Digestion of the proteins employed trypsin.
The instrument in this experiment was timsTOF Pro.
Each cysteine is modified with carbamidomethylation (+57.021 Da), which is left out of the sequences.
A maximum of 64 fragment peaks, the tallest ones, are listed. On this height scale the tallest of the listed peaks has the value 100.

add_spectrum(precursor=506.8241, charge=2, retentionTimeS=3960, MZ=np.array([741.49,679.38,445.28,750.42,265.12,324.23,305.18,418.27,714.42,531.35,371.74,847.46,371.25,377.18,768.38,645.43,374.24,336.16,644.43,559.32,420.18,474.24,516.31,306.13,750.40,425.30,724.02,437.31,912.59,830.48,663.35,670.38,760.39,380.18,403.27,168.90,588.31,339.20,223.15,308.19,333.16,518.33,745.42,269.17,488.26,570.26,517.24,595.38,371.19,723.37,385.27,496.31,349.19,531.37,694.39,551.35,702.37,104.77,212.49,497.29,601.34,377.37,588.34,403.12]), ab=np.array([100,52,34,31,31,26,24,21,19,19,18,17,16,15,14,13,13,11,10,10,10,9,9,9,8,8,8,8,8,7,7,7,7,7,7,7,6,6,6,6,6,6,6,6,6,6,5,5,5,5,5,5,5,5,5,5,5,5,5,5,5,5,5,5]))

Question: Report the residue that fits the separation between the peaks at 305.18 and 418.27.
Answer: The match is leucine or isoleucine (L/I): gap 113.09, residue mass 113.08.

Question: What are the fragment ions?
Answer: 305.18 [y3 +GTK], 418.27 [y4 +I], 531.35 [y5 +L], 644.43 [y6 +I], 741.49 [y7 +P], 371.25 [y7 2+], 595.38 [b6], 324.23 [internal-PIL]

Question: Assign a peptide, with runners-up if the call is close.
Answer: TAVPILIGTK, very strong